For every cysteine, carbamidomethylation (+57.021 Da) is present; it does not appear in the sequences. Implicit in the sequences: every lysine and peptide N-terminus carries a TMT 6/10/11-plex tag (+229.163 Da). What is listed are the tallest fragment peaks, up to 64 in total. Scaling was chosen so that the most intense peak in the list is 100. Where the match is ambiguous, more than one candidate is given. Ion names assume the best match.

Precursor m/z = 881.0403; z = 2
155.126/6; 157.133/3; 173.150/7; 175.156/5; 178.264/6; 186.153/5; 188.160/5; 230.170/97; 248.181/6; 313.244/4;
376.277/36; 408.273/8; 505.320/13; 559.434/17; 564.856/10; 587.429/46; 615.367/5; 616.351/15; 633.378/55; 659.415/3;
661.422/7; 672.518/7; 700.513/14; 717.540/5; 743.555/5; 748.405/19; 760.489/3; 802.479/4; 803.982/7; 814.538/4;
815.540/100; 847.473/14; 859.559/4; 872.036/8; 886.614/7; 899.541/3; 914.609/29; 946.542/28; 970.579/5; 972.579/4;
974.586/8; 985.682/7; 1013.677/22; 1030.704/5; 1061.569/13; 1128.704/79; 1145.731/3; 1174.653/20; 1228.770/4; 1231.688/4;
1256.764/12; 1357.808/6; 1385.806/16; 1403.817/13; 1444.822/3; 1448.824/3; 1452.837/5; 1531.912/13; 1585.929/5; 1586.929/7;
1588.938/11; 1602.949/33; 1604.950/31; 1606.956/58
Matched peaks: {"230.170": "cleaved tag", "376.277": "y1", "505.320": "y2", "559.434": "a1", "564.856": "b6^2", "587.429": "b1", "615.367": "y3-H2O", "616.351": "y3-NH3", "633.378": "y3", "672.518": "a2", "700.513": "b2", "748.405": "y4", "815.540": "b3", "847.473": "y5", "872.036": "parent-H2O^2", "886.614": "a4", "914.609": "b4", "946.542": "y6", "985.682": "a5", "1013.677": "b5", "1061.569": "y7", "1128.704": "b6", "1174.653": "y8", "1228.770": "a7", "1256.764": "b7", "1357.808": "a8", "1385.806": "b8"}
Candidate: KLDVVDQEK 0.99
Modifications: only the fixed ones; Elemental formula: C70[13C]12H140N15[15N]3O23; Calculated mass: 1760.0652 Da; Explained intensity: 69%; Cleavages seen: 8 of 8; Order not shown by the fragments: none

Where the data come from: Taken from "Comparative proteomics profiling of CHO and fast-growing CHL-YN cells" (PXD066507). The sample was obtained from Cricetulus griseus. The proteins were cleaved with trypsin. The instrument in this experiment was Orbitrap Fusion Lumos; ions were fragmented by HCD.